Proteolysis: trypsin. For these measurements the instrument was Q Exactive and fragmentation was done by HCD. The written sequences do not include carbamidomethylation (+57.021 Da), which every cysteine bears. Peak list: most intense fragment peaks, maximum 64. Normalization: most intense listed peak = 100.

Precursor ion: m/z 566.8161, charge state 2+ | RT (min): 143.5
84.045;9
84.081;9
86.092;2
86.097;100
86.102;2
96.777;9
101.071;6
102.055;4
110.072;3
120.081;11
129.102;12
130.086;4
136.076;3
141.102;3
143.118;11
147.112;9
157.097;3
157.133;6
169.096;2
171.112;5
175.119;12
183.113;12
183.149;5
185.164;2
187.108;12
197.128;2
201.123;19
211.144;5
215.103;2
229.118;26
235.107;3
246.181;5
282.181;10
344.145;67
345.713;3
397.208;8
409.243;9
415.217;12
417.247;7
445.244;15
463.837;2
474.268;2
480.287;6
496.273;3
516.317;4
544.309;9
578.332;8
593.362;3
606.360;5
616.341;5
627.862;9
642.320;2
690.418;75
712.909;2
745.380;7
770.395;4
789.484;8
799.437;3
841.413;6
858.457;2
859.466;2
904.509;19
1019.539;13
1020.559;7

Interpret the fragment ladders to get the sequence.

Precursor m/z = 566.8161, charge = 2+, neutral mass = 1131.618 Da.

y series | from C-terminus | start H2O + H+ (19.018):
y1 147.112: +128.094 = K
y2 246.181: +99.069 = V
y3 409.243: +163.062 = Y
y5 593.362: +184.119 = a gap (could be A + L/I, in either order)
y6 690.418: +97.056 = P
y7 789.484: +99.066 = V
y8 904.509: +115.025 = D
y9 1019.539: +115.030 = D
Gap from the last y ion to MH+: 113.09 = L/I

Reading from the N-terminal end, the b series starts at a proton (1.007):
b2 229.118: +228.111 = a gap (could be D + L/I, or E + V, or M + P, in either order)
b3 344.145: +115.027 = D

The steps fix LDDVP[184.119]YVK, where a mass stands for residues that they leave open. Mass does not tell L from I, so L stands for either.

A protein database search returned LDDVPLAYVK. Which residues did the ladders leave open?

184.119: LA, 184.121 by calculation
Its calculated mass is 1131.618 Da, and the precursor gives 1131.618.

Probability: 0.99
Ion assignments:
86.097,imm L/I
690.418,y6
344.145,b3
229.118,b2
904.509,y8
201.123,a2
445.244,internal PLAY
1019.539,y9
187.108,internal DV-28
129.102,y1-18
282.181,internal PLA
84.081,imm K-17
147.112,y1
544.309,internal PLAYV
409.243,y3
789.484,y7
211.144,internal PL
246.181,y2
183.149,internal PL-28
130.086,y1-17
235.107,internal AY
345.713,y6(2+)
136.076,imm Y
593.362,y5
197.128,internal VP
215.103,internal DV